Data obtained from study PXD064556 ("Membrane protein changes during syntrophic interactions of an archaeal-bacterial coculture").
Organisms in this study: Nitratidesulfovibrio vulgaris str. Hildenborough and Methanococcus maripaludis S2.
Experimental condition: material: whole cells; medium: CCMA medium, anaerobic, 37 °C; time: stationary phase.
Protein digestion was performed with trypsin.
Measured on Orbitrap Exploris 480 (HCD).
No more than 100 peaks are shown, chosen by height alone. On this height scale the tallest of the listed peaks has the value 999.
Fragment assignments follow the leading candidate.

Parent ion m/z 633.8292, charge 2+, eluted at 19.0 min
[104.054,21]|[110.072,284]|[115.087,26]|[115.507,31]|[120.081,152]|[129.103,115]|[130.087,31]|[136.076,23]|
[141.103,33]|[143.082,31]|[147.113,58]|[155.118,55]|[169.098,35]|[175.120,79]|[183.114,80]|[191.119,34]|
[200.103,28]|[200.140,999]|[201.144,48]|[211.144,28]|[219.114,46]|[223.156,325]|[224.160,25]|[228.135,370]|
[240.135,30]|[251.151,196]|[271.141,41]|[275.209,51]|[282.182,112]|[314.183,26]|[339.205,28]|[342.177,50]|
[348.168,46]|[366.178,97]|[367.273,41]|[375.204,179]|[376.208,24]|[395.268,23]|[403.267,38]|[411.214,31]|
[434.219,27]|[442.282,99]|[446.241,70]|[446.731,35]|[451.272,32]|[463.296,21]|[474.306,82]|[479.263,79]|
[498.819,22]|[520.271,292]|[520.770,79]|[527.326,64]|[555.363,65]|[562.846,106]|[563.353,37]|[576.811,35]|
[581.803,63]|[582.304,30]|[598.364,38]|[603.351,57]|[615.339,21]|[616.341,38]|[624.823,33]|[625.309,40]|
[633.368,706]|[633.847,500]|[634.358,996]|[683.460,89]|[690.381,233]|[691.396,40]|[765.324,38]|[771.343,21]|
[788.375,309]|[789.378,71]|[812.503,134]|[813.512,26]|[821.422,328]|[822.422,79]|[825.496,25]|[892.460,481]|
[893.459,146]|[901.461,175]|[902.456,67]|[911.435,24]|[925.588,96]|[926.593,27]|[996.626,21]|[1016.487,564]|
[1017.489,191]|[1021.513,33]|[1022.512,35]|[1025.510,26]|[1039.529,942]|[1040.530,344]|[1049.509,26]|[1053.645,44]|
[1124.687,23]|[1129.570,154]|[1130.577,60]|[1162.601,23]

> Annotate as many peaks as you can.
147.113 -> y1 +K; 275.209 -> y2 +K; 403.267 -> y3 +Q; 474.306 -> y4 +A; 603.351 -> y5 +E; 690.381 -> y6 +S; 821.422 -> y7 +M; 411.214 -> y7^2+; 892.460 -> y8 +A; 446.731 -> y8^2+; 1039.529 -> y9 +F; 520.271 -> y9^2+; 576.811 -> y10^2+ +I; 228.135 -> b2 +NI; 375.204 -> b3 +F; 446.241 -> b4 +A; 129.103 -> y1-H2O; 130.087 -> y1-NH3; 1021.513 -> y9-H2O; 200.140 -> a2; 624.823 -> precursor-H2O^2+; 191.119 -> FA-CO internal; 200.103 -> AQ internal; 219.114 -> FA internal; 104.054 -> M immonium; 120.081 -> F immonium; 201.144 -> a2 M+1; 376.208 -> b3 M+1; 520.770 -> y9^2+ M+1; 822.422 -> y7 M+1; 893.459 -> y8 M+1; 1022.512 -> y9-H2O M+1; 1040.530 -> y9 M+1

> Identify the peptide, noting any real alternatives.
1. NIFAMSEAQKK 0.90
Looks chimeric with: AAAGALEKLPVAR (2+), giving 143.082 -> b2; 175.120 -> y1; 271.141 -> b4; 342.177 -> b5; 442.282 -> y4; 555.363 -> y5; 683.460 -> y6; 812.503 -> y7; 925.588 -> y8; 996.626 -> y9; 1053.645 -> y10; 1124.687 -> y11